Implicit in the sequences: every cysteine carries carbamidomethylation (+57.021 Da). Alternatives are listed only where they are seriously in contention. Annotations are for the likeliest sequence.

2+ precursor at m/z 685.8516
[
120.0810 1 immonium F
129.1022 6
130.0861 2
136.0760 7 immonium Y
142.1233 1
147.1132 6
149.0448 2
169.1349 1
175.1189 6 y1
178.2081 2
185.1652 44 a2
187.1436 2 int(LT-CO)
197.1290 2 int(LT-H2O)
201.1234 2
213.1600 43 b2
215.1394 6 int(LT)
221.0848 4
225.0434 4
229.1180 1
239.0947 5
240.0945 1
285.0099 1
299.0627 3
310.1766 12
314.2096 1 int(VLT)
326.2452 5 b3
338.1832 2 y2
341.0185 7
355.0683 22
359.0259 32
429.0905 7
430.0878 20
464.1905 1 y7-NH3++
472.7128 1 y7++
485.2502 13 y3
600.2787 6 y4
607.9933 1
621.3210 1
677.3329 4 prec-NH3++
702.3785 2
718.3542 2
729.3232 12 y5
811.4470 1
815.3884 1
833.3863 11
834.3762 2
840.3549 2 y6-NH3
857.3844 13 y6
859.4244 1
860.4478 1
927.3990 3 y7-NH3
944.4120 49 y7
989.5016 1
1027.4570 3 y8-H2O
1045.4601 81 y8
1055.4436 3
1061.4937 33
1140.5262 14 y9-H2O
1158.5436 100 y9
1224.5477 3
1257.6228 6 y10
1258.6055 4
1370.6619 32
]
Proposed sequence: IVLTSQEDFYR
Estimated probability: 99%
Could also be: none close
Formula: C62H95N15O20
Calculated monoisotopic mass: 1369.6878 Da
Precursor error: +0.6 ppm
Intensity explained: 64%
Bonds covered: 10 of 10
Observed mass: 1369.689 Da

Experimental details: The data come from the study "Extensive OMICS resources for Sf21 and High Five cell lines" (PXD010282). Organisms in this study: Spodoptera frugiperda and Trichoplusia ni. Sample conditions: strain: High Five; material: cells; extract: tryptic peptides, high pH reversed-phase prefractionated; method: MaxQuant Andromeda peak list, HCD FTMS. The proteins underwent trypsin digestion. Where isotope peaks gave a fragment's charge, it was converted to its singly charged m/z.